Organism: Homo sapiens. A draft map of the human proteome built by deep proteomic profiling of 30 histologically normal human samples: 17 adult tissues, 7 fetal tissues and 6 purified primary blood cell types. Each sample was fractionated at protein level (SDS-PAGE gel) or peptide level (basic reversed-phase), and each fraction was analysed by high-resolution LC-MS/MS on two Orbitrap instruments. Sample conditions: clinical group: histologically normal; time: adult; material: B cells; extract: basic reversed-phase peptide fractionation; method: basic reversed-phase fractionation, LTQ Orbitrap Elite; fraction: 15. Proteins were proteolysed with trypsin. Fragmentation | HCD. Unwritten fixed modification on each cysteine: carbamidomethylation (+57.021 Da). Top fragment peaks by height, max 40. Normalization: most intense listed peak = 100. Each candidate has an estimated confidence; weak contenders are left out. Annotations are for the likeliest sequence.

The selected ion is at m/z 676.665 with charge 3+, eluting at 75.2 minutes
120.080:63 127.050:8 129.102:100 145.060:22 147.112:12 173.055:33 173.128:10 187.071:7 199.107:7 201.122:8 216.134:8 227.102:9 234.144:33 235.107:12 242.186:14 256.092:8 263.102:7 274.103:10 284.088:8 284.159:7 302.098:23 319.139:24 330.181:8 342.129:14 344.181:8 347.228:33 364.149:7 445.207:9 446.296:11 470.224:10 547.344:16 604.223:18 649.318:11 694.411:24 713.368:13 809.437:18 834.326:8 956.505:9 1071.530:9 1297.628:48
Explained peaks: 147.11: y1 +K | 234.14: y2 +S | 347.23: y3 +L | 446.30: y4 +V | 547.34: y5 +T | 694.41: y6 +F | 809.44: y7 +D | 956.51: y8 +F | 1071.53: y9 +D | 1297.63: y11 +PE | 649.32: y11++ | 713.37: y12++ +K | 173.06: b2 +N[+0.9840]G | 302.10: b3 +E | 129.10: y1-H2O | 216.13: y2-H2O | 284.09: b3-H2O | 470.22: b9-H2O++ | 145.06: a2 | 274.10: a3 | 173.13: internal-SL-CO | 187.07: internal-GE | 199.11: internal-PE-CO | 201.12: internal-SL | 227.10: internal-PE | 235.11: internal-DF-CO | 242.19: internal-LK | 263.10: internal-DF | 342.13: internal-PED | 364.15: internal-DFT | 604.22: internal-PEDFD | 120.08: immonium F
Best hit: N[+0.9840]GETSLKPEDFDFTVLSK, 99%
Modifications: deamidation on N1; Bonds covered: 13 of 17; From protein: Methyl-CpG-binding domain protein 4 (MBD4, O95243); Species: Homo sapiens; Observed mass: 2026.973 Da